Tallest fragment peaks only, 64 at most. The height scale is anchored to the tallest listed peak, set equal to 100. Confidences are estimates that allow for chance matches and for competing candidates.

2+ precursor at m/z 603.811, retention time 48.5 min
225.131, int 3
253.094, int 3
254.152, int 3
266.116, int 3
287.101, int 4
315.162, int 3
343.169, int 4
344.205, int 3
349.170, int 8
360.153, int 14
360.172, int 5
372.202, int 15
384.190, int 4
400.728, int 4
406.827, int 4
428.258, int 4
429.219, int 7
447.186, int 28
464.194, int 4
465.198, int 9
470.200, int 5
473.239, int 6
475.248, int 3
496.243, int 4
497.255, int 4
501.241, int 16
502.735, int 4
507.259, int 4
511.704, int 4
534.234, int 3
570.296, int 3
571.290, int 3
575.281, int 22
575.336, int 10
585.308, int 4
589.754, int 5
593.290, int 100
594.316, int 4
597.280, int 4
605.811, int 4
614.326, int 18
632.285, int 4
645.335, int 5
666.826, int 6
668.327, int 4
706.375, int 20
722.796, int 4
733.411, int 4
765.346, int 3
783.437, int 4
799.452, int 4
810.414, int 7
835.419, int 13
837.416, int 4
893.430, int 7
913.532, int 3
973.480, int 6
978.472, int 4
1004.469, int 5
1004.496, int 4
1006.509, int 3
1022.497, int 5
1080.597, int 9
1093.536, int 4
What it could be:
1. GKWEIPFDSK - 0.99
Modified residues: none | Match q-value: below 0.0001 | Stretches of unproven order: G1-W3, S9-K10
Peak assignments:
593.290	y5
447.186	PFDS internal
575.281	y5-H2O
706.375	y6
614.326	b5
501.241	b4
372.202	b3
360.153	PFD internal
835.419	y7
349.170	y3
473.239	IPFD internal
973.480	b8
1004.469	y8-NH3
496.243	y4
502.735	y8-NH3++
344.205	a3

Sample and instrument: Peptides were produced with trypsin as the protease. Instrument | timsTOF Pro.